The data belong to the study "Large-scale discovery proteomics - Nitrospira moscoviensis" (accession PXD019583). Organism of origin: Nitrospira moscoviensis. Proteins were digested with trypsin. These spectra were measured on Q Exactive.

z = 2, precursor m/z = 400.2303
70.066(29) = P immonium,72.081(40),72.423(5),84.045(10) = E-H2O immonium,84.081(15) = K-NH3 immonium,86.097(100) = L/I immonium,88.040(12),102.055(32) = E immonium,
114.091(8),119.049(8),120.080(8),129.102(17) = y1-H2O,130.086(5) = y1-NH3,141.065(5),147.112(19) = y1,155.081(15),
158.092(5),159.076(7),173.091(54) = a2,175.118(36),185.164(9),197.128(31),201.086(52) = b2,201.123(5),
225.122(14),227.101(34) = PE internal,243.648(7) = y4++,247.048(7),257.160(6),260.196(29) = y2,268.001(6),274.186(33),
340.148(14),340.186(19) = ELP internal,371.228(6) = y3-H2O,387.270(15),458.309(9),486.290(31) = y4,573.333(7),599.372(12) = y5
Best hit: AELPEIK - highly likely
Mods: none; Elemental formula: C36H62N8O12; Calculated monoisotopic mass: 798.4487 Da; Matched intensity: 61%; Backbone bonds with an ion: 4 of 6; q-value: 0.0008; From protein: Heat shock protein, Hsp20 family (NITMOv2_3932, A0A0K2GI74); Position in protein: 67-73; Organism: Nitrospira moscoviensis; Stretches of unproven order: A1-E2, P4-E5